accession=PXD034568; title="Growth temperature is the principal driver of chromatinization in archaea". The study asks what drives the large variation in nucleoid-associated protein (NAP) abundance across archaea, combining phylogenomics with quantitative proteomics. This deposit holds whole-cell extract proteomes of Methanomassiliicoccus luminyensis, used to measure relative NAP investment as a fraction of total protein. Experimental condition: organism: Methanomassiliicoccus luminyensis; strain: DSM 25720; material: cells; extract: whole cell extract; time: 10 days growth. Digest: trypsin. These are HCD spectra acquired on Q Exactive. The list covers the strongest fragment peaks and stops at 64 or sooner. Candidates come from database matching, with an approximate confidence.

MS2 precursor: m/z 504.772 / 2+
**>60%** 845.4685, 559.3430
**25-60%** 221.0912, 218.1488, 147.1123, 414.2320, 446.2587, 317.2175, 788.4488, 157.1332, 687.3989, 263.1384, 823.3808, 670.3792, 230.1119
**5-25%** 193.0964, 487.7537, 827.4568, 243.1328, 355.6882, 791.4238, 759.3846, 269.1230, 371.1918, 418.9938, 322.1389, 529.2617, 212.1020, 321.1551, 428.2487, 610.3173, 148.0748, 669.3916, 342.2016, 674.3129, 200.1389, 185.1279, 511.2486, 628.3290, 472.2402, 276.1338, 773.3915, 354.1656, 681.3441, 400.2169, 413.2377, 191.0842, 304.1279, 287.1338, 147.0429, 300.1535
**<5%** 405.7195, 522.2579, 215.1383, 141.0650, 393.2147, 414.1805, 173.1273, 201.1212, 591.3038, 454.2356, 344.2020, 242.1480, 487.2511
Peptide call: YGTQLEVAK (prob. 0.99)
Theoretical neutral mass: 1007.5288 Da | Explained intensity: 71% | Observed mass: 1007.529 Da | Order not fixed by the main ion series: none
Annotation: 845.47: y8; 559.34: y5; 221.09: b2; 218.15: y2; 147.11: y1; 414.23: y8-H2O++; 446.26: y4; 317.22: y3; 788.45: y7; 687.40: y6; 670.38: y6-NH3; 230.11: int. TQ; 193.10: a2; 827.46: y8-H2O; 243.13: int. LE; 269.12: int. GTQ-H2O; 371.19: int. QLE; 322.14: b3; 212.10: int. TQ-H2O; 428.25: y4-H2O; 669.39: y6-H2O; 342.20: int. LEV; 674.31: b6-H2O; 200.14: y2-H2O; 472.24: int. TQLE; 400.22: int. GTQL; 413.24: int. LEVA; 304.13: b3-H2O; 287.13: int. GTQ; 300.15: int. EVA; 215.14: int. LE-CO; 201.12: y2-NH3; 344.20: y6++; 242.15: int. QL